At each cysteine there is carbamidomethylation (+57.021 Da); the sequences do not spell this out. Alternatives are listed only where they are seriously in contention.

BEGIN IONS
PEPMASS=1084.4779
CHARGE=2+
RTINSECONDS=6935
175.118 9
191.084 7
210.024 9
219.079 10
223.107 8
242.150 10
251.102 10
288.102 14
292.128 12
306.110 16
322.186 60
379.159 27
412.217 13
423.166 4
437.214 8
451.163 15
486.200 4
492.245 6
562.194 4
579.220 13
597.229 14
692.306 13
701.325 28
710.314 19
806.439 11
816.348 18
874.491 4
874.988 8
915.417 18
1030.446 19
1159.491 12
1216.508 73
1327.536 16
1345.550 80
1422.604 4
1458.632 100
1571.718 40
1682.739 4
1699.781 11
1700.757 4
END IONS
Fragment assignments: 175.118 [y1]; 191.084 [a2]; 219.079 [b2]; 223.107 [int. SY-CO]; 242.150 [int. QI]; 251.102 [int. SY]; 288.102 [b3-H2O]; 292.128 [int. YQ]; 306.110 [b3]; 322.186 [y2]; 379.159 [int. SYQ]; 437.214 [y3]; 451.163 [b4-H2O]; 492.245 [int. SYQI]; 579.220 [b5-H2O]; 597.229 [b5]; 692.306 [b6-H2O]; 701.325 [y5]; 710.314 [b6]; 816.348 [y6]; 915.417 [y7]; 1030.446 [y8]; 1159.491 [y9]; 1216.508 [y10]; 1327.536 [y11-H2O]; 1345.550 [y11]; 1458.632 [y12]; 1571.718 [y13]; 1682.739 [y14-NH3]; 1699.781 [y14]
Ranking:
#1 SMSYQIIEGEDVDTYDFR: confident, 99%
Modified residues: none
Formula: C94H138N22O35S
Monoisotopic mass: 2166.9416 Da
Precursor mass error: -0.1 ppm
Matched intensity: 91%
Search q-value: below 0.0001
Protein's organism: Pseudomonas aeruginosa

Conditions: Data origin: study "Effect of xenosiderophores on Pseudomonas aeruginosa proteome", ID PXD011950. Organism of origin: Pseudomonas aeruginosa PAO1. Sample conditions: strain: PAO1; material: cell lysate; medium: iron-starvation medium. Proteolysis was carried out with trypsin. Instrument for these spectra: Q Exactive.